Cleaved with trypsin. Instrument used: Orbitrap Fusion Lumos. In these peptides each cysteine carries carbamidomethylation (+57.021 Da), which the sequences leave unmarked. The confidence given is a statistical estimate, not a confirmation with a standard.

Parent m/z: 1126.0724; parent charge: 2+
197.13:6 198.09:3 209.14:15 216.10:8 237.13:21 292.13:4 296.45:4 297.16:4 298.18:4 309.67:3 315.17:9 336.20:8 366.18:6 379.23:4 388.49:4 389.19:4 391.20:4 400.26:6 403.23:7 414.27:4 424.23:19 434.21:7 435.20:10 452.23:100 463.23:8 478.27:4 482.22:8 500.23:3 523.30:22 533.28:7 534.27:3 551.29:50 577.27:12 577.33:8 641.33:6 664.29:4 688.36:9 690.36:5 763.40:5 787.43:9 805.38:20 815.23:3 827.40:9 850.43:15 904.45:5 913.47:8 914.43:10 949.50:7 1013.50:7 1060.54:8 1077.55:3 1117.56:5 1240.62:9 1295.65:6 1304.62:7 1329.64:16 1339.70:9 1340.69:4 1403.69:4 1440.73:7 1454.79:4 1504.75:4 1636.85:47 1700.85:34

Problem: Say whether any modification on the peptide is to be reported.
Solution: Yes, the peptide bears oxidation on M18.

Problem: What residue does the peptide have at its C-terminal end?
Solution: Lysine [K].

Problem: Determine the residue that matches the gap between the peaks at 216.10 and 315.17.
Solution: The spacing comes out at 99.07. That corresponds to valine (V), residue mass 99.07.

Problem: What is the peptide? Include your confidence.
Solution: NTVHVPVTVYQVSGEYAM[Oxidation]IK
Conf.: very strong, 99%
Other candidates: nothing close

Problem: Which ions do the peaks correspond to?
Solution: internal VP 197.13, b2-H2O 198.09, internal VH-CO 209.14, b2 216.10, internal VH 237.13, internal YQ 292.13, b3-H2O 297.16, internal PVT 298.18, b3 315.17, internal VHV 336.20, internal VYQ 391.20, y4-CH4SO 414.27, a4 424.23, b4-H2O 434.21, b4-NH3 435.20, b4 452.23, y4 478.27, a5 523.30, b5-H2O 533.28, b5-NH3 534.27, b5 551.29, y5-CH4SO 577.33, y5 641.33, internal PVTVYQ 688.36, y7-CH4SO 763.40, y7 827.40, y8-CH4SO 850.43, y8 914.43, y9-CH4SO 949.50, y9 1013.50, y19-NH3²⁺ 1060.54, parent-NH3²⁺ 1117.56, y11-CH4SO 1240.62, y11 1304.62, y12 1403.69, y13-CH4SO 1440.73, y13 1504.75, y15-CH4SO 1636.85, y15 1700.85

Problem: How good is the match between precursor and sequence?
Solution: The theoretical value, m/z 1126.0750, yields a relative error of -2.3 ppm.